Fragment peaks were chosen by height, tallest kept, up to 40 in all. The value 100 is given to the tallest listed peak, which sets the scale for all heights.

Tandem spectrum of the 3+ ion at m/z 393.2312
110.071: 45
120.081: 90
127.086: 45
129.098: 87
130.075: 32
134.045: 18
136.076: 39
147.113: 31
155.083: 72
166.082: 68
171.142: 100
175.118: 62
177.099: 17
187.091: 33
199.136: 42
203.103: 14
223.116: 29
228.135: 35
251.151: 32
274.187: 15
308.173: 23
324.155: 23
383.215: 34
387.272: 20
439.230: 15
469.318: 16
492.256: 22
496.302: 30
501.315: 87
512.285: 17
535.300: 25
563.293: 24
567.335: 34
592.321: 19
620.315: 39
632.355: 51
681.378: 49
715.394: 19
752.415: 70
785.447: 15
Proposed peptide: VVAGVANALAHR
Chance of being right: 99%
Calculated mass: 1176.6727 Da
Precursor mass error: -0.8 ppm
Observed mass: 1176.672 Da
Stretches of unproven order: V1-V5, A10-H11
Annotation:
110.071: 45 (imm. H)
120.081: 90 (?)
127.086: 45 (?)
129.098: 87 (?)
130.075: 32 (?)
134.045: 18 (?)
136.076: 39 (?)
147.113: 31 (?)
155.083: 72 (?)
166.082: 68 (?)
171.142: 100 (?)
175.118: 62 (y1)
177.099: 17 (?)
187.091: 33 (?)
199.136: 42 (?)
203.103: 14 (?)
223.116: 29 (?)
228.135: 35 (internal VAG)
251.151: 32 (?)
274.187: 15 (?)
308.173: 23 (?)
324.155: 23 (?)
383.215: 34 (y3)
387.272: 20 (?)
439.230: 15 (?)
469.318: 16 (?)
492.256: 22 (?)
496.302: 30 (y4)
501.315: 87 (?)
512.285: 17 (?)
535.300: 25 (?)
563.293: 24 (?)
567.335: 34 (y5)
592.321: 19 (?)
620.315: 39 (?)
632.355: 51 (?)
681.378: 49 (y6)
715.394: 19 (?)
752.415: 70 (y7)
785.447: 15 (?)

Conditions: The proteins were cleaved with trypsin.